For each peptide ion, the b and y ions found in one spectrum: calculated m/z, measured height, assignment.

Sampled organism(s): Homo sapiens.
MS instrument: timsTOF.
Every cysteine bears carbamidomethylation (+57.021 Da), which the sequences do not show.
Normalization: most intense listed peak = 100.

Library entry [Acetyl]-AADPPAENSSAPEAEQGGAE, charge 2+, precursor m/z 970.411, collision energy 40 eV
219.098 33 y(2)
276.119 40 y(3)
461.199 60 y(5)
590.242 42 y(6)
661.279 63 y(7)
694.304 40 b(7)
808.347 45 b(8)
887.374 51 y(9)
895.379 60 b(9)
958.411 66 y(10)
982.411 54 b(10)
1053.448 100 b(11)
1132.475 55 y(12)
1279.544 32 b(13)
1350.581 50 b(14)
1479.623 28 b(15)

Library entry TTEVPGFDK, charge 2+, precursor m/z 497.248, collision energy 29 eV
431.214 93 b(4)
585.288 53 b(6)
662.351 100 y(6)
732.356 47 b(7)
791.393 57 y(7)
847.383 31 b(8)
892.441 65 y(8)

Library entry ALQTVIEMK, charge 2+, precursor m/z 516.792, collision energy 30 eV
278.153 48 y(2)
407.196 79 y(3)
414.235 57 b(4)
513.303 35 b(5)
520.280 91 y(4)
619.348 35 y(5)
720.396 100 y(6)
848.455 65 y(7)
886.470 39 b(8)
961.539 30 y(8)

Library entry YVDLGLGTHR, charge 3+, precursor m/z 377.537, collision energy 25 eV
413.226 70 y(3)
470.247 100 y(4)
583.331 24 y(5)
640.353 53 y(6)
753.437 21 y(7)

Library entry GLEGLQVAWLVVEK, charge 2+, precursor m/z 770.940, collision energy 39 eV
276.155 39 y(2)
300.155 69 b(3)
357.177 100 b(4)
375.224 98 y(3)
470.261 91 b(5)
474.292 55 y(4)
587.376 42 y(5)
598.320 26 b(6)
697.388 53 b(7)
768.425 32 b(8)
773.456 93 y(6)
844.493 82 y(7)
943.561 81 y(8)
954.504 26 b(9)
1067.588 57 b(10)
1071.620 53 y(9)
1166.657 32 b(11)
1184.704 24 y(10)
1241.725 14 y(11)
1370.768 13 y(12)